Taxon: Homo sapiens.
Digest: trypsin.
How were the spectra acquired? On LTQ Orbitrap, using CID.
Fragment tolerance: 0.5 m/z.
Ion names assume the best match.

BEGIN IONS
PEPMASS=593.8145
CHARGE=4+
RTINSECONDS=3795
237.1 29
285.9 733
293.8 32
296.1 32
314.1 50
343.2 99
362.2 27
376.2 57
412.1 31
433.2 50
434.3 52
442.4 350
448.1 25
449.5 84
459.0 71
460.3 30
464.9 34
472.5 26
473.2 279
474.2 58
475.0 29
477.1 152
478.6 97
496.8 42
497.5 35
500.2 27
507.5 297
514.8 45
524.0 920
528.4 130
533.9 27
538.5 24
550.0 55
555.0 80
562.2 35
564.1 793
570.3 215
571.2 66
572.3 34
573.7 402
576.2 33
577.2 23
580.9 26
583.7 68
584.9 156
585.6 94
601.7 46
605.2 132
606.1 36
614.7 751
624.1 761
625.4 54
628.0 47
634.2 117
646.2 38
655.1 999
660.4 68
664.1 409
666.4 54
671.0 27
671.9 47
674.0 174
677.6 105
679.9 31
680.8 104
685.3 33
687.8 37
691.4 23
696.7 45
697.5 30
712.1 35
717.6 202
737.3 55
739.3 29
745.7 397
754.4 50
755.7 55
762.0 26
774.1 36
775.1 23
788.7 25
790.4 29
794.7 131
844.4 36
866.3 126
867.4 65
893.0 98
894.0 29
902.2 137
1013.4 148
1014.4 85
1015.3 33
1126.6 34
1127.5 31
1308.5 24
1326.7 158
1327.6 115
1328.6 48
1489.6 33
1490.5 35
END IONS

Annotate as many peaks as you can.
376.2 is y1, 473.2 is y2, 237.1 is y2++, 570.3 is y3, 285.9 is y3++, 685.3 is y4, 343.2 is y4++, 442.4 is y6++, 524.0 is y7++, 573.7 is y8++, 624.1 is y9++, 680.8 is y10++, 737.3 is b4, 866.3 is b5, 1013.4 is b6, 1126.6 is b7, 614.7 is b8++, 1326.7 is b9, 664.1 is b9++, 1489.6 is b10, 745.7 is b10++, 844.4 is b12++, 902.2 is b13++, 605.2 is b8-H2O++, 893.0 is b13-H2O++, 474.2 is y2 13C, 571.2 is y3 13C, 867.4 is b5 13C, 1014.4 is b6 13C, 1127.5 is b7 13C, 1327.6 is b9 13C, 1490.5 is b10 13C

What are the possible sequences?
[TMT6plex]-YNTEEFITVYPTDPPK[TMT6plex] (firm, 99%)

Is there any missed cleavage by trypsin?
No.

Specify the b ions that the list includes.
b4, b5, b6, b7, b8, b9, b10, b12 and b13.